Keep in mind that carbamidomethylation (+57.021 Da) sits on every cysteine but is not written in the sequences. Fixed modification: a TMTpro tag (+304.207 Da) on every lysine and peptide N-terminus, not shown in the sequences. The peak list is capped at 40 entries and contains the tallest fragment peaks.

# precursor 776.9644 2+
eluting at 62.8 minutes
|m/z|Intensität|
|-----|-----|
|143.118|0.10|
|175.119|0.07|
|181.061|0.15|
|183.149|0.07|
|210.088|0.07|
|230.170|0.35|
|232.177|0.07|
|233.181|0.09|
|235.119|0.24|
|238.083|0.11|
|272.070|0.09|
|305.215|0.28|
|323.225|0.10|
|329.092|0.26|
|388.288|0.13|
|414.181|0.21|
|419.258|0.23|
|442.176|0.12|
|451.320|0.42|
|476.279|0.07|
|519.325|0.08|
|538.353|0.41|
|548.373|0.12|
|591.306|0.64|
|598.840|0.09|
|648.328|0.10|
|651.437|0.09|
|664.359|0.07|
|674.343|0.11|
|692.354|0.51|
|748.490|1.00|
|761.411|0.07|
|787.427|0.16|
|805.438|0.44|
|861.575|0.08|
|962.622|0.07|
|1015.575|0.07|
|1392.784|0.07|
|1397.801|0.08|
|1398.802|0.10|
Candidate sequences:
  NGDTLPLSK	0.99
Chemical formula: C56[13C]14H119N13[15N]4O21
Calculated mass: 1551.9118 Da
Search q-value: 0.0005
Neutral mass: 1551.914 Da
Stretches of unproven order: none
Marked peaks: y1 +K (451.320) | y2 +S (538.353) | y3 +L (651.437) | y4 +P (748.490) | y5 +L (861.575) | y6 +T (962.622) | b1 +N (419.258) | b2 +G (476.279) | b3 +D (591.306) | b4 +T (692.354) | b5 +L (805.438) | b7 +PL (1015.575) | b4-H2O (674.343) | b5-H2O (787.427) | a4 (664.359) | tag ion (305.215)

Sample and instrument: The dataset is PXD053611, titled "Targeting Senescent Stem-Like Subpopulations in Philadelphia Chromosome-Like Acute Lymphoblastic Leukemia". Derived from Mus musculus. Experimental condition: run type: fraction series; material: leukemia cells from xenograft; health: CRLF2-rearranged Ph-like B-cell acute lymphoblastic leukemia; treatment: ruxolitinib in vivo; extract: TiO2 phosphopeptide enrichment; mixed channels: ruxolitinib 0, 3, 7, 28, 56 days in two xenograft models; fraction: 18. Protein cleavage by trypsin. Spectra were acquired by HCD fragmentation; the instrument was Q Exactive HF.